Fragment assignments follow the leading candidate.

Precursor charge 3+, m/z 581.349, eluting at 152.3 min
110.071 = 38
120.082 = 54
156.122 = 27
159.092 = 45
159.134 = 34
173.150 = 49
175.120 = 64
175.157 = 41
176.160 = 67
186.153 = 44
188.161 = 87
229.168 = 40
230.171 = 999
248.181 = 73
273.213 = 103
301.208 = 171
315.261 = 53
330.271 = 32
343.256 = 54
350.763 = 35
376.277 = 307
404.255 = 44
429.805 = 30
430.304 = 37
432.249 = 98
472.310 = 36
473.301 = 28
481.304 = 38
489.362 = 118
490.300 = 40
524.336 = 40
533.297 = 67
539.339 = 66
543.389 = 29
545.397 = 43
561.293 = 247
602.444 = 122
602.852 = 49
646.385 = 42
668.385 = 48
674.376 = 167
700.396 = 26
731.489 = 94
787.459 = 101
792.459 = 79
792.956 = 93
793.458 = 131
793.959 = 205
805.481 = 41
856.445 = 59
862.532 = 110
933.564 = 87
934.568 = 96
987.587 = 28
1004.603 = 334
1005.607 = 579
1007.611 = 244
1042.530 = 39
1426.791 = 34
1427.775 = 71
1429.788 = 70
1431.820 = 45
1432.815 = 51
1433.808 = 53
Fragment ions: [(376.277, "y1"), (539.339, "y2"), (668.385, "y3"), (856.445, "y5"), (1042.530, "y6"), (700.396, "y7++"), (343.256, "b1"), (350.763, "b2++"), (472.310, "b4++"), (315.261, "a1"), (159.092, "imm(W)"), (230.171, "tag ion")]
Rank 1: (+229.16)-LK(+229.16)WGMEYK(+229.16), probability 90%
Elemental formula: C74[13C]12H135N14[15N]3O18S; Theoretical neutral mass: 1741.0205 Da; Bond coverage: 7 of 7; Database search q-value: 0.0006; Source protein: Small nuclear ribonucleoprotein F (Snrpf, P62307); Protein positions: 23-30

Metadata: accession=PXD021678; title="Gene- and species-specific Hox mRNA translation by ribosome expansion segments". This sample is of Mus musculus origin. The sample: strain: C3H/10T1/2; material: cell lysate; extract: 4xS1m aptamer RNA pulldown, RNase A eluate. Proteolysis was carried out with trypsin. Measured on LTQ Orbitrap Elite (HCD).